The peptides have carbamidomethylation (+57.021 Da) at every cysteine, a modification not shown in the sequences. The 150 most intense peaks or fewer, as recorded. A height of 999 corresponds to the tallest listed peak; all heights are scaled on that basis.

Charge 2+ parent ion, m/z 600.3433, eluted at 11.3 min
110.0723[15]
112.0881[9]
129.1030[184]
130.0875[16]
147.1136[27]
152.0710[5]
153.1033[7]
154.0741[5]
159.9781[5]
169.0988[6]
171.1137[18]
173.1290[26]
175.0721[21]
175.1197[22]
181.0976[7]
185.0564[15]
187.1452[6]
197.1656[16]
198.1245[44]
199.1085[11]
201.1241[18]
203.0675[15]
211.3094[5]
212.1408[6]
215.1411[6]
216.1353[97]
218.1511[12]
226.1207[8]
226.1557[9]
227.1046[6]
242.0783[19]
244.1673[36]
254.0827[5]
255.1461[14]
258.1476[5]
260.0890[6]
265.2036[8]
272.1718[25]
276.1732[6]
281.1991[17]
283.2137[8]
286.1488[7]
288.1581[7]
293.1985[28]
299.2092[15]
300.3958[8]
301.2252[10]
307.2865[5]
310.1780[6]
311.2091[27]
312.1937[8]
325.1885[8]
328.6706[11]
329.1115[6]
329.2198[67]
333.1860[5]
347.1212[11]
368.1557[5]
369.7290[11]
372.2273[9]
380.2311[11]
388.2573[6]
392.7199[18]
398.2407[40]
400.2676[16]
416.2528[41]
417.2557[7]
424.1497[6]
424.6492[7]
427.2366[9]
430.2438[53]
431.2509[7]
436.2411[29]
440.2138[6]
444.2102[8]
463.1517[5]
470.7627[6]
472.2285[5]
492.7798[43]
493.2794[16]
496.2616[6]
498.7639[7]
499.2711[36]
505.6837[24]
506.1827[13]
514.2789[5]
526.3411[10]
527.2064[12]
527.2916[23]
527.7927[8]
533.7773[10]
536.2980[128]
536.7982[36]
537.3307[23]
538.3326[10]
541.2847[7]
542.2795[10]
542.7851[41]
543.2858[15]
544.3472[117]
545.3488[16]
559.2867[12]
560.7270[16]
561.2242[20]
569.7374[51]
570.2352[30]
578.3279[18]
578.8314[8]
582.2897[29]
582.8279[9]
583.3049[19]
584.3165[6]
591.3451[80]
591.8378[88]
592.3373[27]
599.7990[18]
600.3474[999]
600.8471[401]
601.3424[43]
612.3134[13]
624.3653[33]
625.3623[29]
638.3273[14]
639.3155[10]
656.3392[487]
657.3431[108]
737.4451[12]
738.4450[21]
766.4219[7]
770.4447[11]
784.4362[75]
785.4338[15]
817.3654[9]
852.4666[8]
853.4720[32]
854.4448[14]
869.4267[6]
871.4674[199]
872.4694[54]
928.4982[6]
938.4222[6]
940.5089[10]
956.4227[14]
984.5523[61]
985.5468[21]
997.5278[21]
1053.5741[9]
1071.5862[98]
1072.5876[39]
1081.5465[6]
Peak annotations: 175.1197 is y1 +R; 272.1718 is y2 +P; 430.2438 is y4 +GT; 559.2867 is y5 +E; 656.3392 is y6 +P; 328.6706 is y6++; 784.4362 is y7 +K; 392.7199 is y7++; 871.4674 is y8 +S; 436.2411 is y8++; 984.5523 is y9 +I; 492.7798 is y9++; 1071.5862 is y10 +S; 536.2980 is y10++; 216.1353 is b2 +KS; 329.2198 is b3 +I; 416.2528 is b4 +S; 544.3472 is b5 +K; 770.4447 is b7 +PE; 255.1461 is y2-NH3; 638.3273 is y6-H2O; 639.3155 is y6-NH3; 766.4219 is y7-H2O; 854.4448 is y8-NH3; 427.2366 is y8-H2O++; 1053.5741 is y10-H2O; 527.2916 is y10-H2O++; 198.1245 is b2-H2O; 199.1085 is b2-NH3; 311.2091 is b3-H2O; 312.1937 is b3-NH3; 398.2407 is b4-H2O; 526.3411 is b5-H2O; 301.2252 is a3; 388.2573 is a4; 600.3474 is prec++; 173.1290 is internal-SI-CO; 201.1241 is internal-SI; 226.1557 is internal-KP; 227.1046 is internal-PE; 288.1581 is internal-SIS; 112.0881 is imm R-NH3; 417.2557 is b4 13C; 431.2509 is y4 13C; 493.2794 is y9++ 13C; 527.7927 is y10-H2O++ 13C; 536.7982 is y10++ 13C; 545.3488 is b5 13C; 600.8471 is prec++ 13C; 657.3431 is y6 13C; 785.4338 is y7 13C; 872.4694 is y8 13C; 985.5468 is y9 13C; 1072.5876 is y10 13C
Proposed sequence: KSISKPEGTPR (0.99)
Mods: none
Chemical formula: C51H90N16O17
Calculated monoisotopic mass: 1198.6670 Da
Mass error: +4.2 ppm
Share of listed intensity explained: 69%
Backbone bonds with an ion: 9 of 10
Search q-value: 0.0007
Cleavage: one end was not made by the enzyme

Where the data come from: This one is from Homo sapiens. The sample was digested using trypsin. Instrument = Q Exactive; fragmentation = HCD.